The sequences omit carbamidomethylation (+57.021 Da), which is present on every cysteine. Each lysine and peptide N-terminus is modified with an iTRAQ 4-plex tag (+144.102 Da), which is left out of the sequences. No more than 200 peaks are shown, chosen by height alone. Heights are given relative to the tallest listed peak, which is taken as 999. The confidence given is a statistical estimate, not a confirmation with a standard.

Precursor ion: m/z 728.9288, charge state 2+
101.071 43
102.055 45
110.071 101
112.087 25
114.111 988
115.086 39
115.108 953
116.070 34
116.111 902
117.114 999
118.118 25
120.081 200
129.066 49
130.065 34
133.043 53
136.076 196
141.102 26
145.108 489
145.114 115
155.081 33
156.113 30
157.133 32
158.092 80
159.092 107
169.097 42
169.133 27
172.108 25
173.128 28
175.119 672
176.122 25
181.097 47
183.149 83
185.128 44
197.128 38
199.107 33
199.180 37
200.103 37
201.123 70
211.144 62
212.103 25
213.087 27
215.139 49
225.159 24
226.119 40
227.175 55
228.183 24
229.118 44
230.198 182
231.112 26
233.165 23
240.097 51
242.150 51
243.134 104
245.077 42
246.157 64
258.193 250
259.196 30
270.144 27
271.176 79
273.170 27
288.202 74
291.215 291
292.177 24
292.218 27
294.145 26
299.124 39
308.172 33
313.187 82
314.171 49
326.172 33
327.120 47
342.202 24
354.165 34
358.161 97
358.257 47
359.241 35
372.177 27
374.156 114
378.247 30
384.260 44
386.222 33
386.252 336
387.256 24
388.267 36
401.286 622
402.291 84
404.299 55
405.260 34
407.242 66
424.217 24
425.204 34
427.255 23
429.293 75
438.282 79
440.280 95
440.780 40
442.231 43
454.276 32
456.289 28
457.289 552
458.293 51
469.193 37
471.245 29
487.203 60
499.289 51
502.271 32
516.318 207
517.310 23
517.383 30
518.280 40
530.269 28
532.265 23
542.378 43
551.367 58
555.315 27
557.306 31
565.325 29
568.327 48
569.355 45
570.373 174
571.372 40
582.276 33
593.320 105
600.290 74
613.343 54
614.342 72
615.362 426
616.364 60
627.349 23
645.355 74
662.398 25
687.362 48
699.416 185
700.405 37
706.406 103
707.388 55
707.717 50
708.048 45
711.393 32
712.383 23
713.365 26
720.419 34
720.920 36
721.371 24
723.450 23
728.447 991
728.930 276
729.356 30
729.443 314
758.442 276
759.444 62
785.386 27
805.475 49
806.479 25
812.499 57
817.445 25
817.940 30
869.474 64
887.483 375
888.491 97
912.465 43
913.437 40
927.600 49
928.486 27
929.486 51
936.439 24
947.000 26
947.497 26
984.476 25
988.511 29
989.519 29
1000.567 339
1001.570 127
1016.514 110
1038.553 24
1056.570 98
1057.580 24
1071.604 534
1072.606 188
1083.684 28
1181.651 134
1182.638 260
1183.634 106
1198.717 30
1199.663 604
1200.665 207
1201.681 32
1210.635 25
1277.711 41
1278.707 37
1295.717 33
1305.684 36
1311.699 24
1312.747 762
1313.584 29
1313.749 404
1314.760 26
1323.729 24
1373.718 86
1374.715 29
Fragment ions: 175.119 (y1 +R); 288.202 (y2 +L); 401.286 (y3 +L); 516.318 (y4 +D); 645.355 (y5 +E); 758.442 (y6 +L); 887.483 (y7 +E); 1000.567 (y8 +I); 1071.604 (y9 +A); 1199.663 (y10 +Q); 258.193 (b1 +I); 386.252 (b2 +Q); 457.289 (b3 +A); 570.373 (b4 +I); 699.416 (b5 +E); 812.499 (b6 +L); 1056.570 (b8 +ED); 158.092 (y1-NH3); 271.176 (y2-NH3); 384.260 (y3-NH3); 499.289 (y4-NH3); 627.349 (y5-H2O); 869.474 (y7-H2O); 1181.651 (y10-H2O); 1182.638 (y10-NH3); 1038.553 (b8-H2O); 230.198 (a1); 358.257 (a2); 429.293 (a3); 542.378 (a4); 720.419 (parent-NH3++); 728.930 (parent++); 157.133 (int. AI-CO); 172.108 (int. QA-CO); 185.128 (int. AI); 199.180 (int. LL-CO); 200.103 (int. QA); 201.123 (int. DL-CO); 215.139 (int. IE-CO); 227.175 (int. LL); 229.118 (int. DL); 243.134 (int. IE); 245.077 (int. ED); 313.187 (int. QAI); 314.171 (int. AIE); 342.202 (int. DLL); 354.165 (int. ELE-H2O); 358.161 (int. LED); 372.177 (int. ELE); 427.255 (int. AIEL); 442.231 (int. QAIE); 471.245 (int. LEDL); 487.203 (int. ELED); 101.071 (immonium Q); 102.055 (immonium E); 112.087 (immonium R-NH3); 145.108 (whole tag); 114.111 (tag reporter); 115.108 (tag reporter); 116.111 (tag reporter); 117.114 (tag reporter); 118.118 (tag reporter iso1); 176.122 (y1 iso1); 259.196 (b1 iso1); 387.256 (b2 iso1); 402.291 (y3 iso1); 458.293 (b3 iso1); 571.372 (b4 iso1); 720.920 (parent-NH3++ iso1); 759.444 (y6 iso1); 888.491 (y7 iso1); 1001.570 (y8 iso1); 1057.580 (b8 iso1); 1072.606 (y9 iso1); 1183.634 (y10-NH3 iso1); 1200.665 (y10 iso1)
Peptide: IQAIELEDLLR
ID confidence: 0.99
PTMs: only the fixed ones
Molecular formula: C62[13C]3H113N16[15N]O20
Monoisotopic mass: 1455.8419 Da
Precursor error: +0.8 ppm
Matched intensity: 61%
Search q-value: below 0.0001
From protein: Biglycan (Bgn, P28653)
Protein positions: 242-252
Organism: Mus musculus
Precursor neutral mass: 1455.843 Da
Order taken from the database: none

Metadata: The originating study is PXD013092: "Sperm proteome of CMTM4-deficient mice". Sample from Mus musculus. Digest: trypsin. The experiment used Q Exactive as its mass spectrometer.